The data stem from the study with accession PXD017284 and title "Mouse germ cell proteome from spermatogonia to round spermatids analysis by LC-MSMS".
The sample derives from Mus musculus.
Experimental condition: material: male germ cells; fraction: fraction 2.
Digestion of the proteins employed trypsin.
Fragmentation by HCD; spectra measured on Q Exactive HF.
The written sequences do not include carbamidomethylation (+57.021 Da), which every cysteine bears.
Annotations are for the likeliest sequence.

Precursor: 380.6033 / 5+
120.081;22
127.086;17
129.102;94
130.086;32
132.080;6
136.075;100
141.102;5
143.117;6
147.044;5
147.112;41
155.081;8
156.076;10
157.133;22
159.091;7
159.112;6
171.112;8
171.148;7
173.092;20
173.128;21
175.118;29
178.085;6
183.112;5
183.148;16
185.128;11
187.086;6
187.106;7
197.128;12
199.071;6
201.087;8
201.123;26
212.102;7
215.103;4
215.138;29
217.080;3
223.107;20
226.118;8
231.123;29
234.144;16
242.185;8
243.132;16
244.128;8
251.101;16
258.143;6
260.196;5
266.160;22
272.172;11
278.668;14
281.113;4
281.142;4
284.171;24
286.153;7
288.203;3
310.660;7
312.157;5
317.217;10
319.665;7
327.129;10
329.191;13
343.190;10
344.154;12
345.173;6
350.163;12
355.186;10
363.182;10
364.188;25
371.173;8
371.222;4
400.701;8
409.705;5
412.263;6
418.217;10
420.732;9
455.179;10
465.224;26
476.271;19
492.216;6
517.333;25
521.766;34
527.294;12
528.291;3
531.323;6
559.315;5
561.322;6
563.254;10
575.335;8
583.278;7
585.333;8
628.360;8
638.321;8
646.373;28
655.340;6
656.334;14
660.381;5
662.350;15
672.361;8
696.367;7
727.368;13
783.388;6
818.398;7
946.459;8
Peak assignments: 147.112 -> y1; 284.171 -> y2; 412.263 -> y3; 527.294 -> y4; 656.334 -> y5; 727.368 -> y6; 243.132 -> y6+++; 420.732 -> y7++; 251.101 -> b2; 364.188 -> b3; 818.398 -> b7; 409.705 -> b7++; 946.459 -> b8; 129.102 -> y1-H2O; 130.086 -> y1-NH3; 266.160 -> y2-H2O; 638.321 -> y5-H2O; 319.665 -> y5-H2O++; 355.186 -> y6-H2O++; 343.190 -> b6-H2O++; 400.701 -> b7-H2O++; 465.224 -> b8-NH3++; 521.766 -> b9-NH3++; 223.107 -> a2; 327.129 -> int PND; 136.075 -> imm(Y)
Proposed sequence: YSLKPNDQILAEDKHK (very high)
Formula: C84H135N23O27
Calculated mass: 1897.9898 Da
Precursor error: -5.1 ppm
Matched intensity: 43%
Backbone bonds with an ion: 11 of 15
Protein match: Adenosine kinase (Adk, P55264)
Location: 47-62
Species: Mus musculus
Measured neutral mass: 1897.980 Da
Order not fixed by the main ion series: Y1-S2, K4-D7